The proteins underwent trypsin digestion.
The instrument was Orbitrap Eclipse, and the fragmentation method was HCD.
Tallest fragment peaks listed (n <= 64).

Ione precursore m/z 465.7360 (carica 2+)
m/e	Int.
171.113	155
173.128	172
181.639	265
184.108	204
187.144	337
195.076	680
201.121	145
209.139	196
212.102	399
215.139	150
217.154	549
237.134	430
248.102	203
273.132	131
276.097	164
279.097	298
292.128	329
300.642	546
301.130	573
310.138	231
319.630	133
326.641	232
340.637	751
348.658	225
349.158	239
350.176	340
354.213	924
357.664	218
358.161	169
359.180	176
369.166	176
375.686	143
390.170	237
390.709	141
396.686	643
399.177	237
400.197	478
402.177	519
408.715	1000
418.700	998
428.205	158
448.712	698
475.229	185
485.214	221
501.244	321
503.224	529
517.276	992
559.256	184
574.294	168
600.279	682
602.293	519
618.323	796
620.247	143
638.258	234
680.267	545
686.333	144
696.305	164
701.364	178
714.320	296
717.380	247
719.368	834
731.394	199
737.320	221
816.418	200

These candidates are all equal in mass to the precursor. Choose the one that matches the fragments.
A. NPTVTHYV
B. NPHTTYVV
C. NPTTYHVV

C: NPTTYHVV. Matching the b and y ions to the spectrum gives 5 for A, 8 for B and 10 for C.

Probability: 0.99
Peak identities: 408.72 [y7++], 517.28 [y4], 354.21 [y3], 719.37 [y6], 618.32 [y5], 600.28 [internal PTTYH], 195.08 [b2-NH3], 217.15 [y2], 503.22 [internal TTYH], 402.18 [internal TYH], 400.20 [internal YHV], 212.10 [b2], 501.24 [internal TYHV], 714.32 [b6], 348.66 [b6-H2O++], 357.66 [b6++], 184.11 [a2], 816.42 [y7], 701.36 [y6-H2O], 696.31 [b6-H2O]